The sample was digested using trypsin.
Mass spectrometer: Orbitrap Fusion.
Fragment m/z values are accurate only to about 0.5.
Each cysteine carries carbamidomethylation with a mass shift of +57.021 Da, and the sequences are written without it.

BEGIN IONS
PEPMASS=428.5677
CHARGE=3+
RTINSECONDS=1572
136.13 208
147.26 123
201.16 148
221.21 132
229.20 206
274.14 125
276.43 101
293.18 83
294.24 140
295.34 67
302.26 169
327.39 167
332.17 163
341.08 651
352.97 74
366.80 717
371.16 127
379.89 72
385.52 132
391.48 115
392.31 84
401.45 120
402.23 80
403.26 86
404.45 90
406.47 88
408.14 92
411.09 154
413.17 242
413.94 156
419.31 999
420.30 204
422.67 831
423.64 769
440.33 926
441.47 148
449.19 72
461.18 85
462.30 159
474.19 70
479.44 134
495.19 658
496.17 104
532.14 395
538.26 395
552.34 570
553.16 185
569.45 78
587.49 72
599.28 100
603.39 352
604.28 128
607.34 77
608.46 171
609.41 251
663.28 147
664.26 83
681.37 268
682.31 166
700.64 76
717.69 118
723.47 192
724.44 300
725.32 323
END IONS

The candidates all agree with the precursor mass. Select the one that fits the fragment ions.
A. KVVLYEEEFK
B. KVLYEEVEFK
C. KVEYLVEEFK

A; KVVLYEEEFK.

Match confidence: almost certain
Identified fragments:
Y immonium 136.13
y(1) 147.26
y(2) 294.24
b(5)^2 302.26
b(3) 327.39
y(5)^2 341.08
b(6)^2 366.80
b(4) 440.33
b(4) iso1 441.47
y(7)^2 479.44
y(4) 552.34
y(4) iso1 553.16
b(5) 603.39
b(5) iso1 604.28
y(5) 681.37